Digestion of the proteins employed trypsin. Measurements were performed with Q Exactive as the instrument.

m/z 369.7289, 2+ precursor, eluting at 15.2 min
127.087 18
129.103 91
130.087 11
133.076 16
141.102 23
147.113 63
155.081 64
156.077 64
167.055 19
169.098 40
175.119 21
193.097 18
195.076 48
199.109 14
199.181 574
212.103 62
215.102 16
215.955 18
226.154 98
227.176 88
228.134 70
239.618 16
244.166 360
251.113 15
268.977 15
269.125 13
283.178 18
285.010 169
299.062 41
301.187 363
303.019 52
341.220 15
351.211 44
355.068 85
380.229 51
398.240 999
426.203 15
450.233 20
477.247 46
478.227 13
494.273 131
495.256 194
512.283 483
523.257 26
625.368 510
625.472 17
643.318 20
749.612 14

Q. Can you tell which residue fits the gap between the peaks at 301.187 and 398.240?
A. Observed 97.053, residue mass 97.053, matched to proline (P).

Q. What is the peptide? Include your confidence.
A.
1. IINPGPK (confidence 0.99)

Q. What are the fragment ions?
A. internal PG-CO at 127.087; y1-H2O+ at 129.103; y1-NH3+ at 130.087; y1+ at 147.113; internal PG at 155.081; a2+ at 199.181; internal NP at 212.103; y2-H2O+ at 226.154; b2+ at 227.176; internal IN at 228.134; y2+ at 244.166; internal NPG at 269.125; y3-H2O+ at 283.178; y3+ at 301.187; b3+ at 341.220; y4-H2O+ at 380.229; y4+ at 398.240; y5-NH3+ at 495.256; y5+ at 512.283; y6+ at 625.368